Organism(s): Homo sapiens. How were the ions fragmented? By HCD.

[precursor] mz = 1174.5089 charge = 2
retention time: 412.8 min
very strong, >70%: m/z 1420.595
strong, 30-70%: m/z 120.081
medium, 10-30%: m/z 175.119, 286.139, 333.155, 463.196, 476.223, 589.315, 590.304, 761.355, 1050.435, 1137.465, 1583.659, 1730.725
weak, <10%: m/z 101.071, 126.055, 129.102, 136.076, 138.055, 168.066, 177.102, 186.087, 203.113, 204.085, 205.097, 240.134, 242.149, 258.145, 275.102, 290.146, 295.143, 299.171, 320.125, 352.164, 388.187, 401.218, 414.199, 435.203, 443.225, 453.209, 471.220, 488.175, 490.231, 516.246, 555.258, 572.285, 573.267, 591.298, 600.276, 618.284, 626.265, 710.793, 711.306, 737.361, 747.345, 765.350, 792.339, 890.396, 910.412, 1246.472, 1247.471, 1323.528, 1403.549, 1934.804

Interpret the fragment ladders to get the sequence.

A precursor at m/z 1174.5089 with charge 2+ means a neutral mass of 2347.003 Da.

y fragments, read from the C-terminus, starting with one water and one proton (19.018):
y1 175.119: +156.101 = R
y2 290.146: +115.027 = D
y3 476.223: +186.077 = W
y4 589.315: +113.092 = L/I
y6 761.355: +172.040 = maybe D + G; order not shown
y7 890.396: +129.041 = E
y8 1050.435: +160.039 = C(+57.02)
y9 1137.465: +87.030 = S
y10 1323.528: +186.063 = W
y11 1420.595: +97.067 = P
y12 1583.659: +163.064 = Y
y13 1730.725: +147.066 = F
y15 1934.804: +204.079 = maybe F + G; order not shown
How far from the last y ion to MH+? 413.21 = a stretch of undetermined residues

In the b series, reading runs from the N-terminus and begins at a proton (1.007):
b? 286.139: +285.132 = maybe E + R, or V + W; order not shown
b? 414.199: +128.060 = Q
b? 471.220: +57.021 = G
b? 618.284: +147.064 = F
b? 765.350: +147.066 = F

These singly charged ions give only part of the sequence: <285.132>QGFFYPWSC(+57.02)E<172.040>LWDR. I and L are not distinguished.

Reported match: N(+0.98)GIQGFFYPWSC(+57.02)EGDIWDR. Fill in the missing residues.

285.132 Da is N(+0.98)GI, whose residues add up to 285.132.
172.040 Da is GD, whose residues add up to 172.048.
Its calculated mass is 2347.000 Da, and the precursor gives 2347.003.

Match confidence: 99%
Fragment assignments: 1420.595 y11; 120.081 imm. F; 1583.659 y12; 175.119 y1; 589.315 y4; 476.223 y3; 1137.465 y9; 286.139 b3; 761.355 y6; 333.155 int QGF; 1730.725 y13; 1050.435 y8; 352.164 int GFF; 101.071 imm. Q; 290.146 y2; 618.284 b6; 710.793 y11++; 471.220 b5; 136.076 imm. Y; 258.145 a3; 600.276 b6-H2O; 910.412 b8-H2O; 1323.528 y10; 765.350 b7; 186.087 int QG; 242.149 int IQ; 747.345 b7-H2O; 205.097 int GF; 453.209 b5-H2O; 295.143 int FF; 572.285 y4-NH3; 299.171 int GIQ; 443.225 a5; 890.396 y7; 555.258 int FFYP; 792.339 y12++; 414.199 b4; 1403.549 y11-NH3; 1934.804 y15; 177.102 int GF-CO; 737.361 a7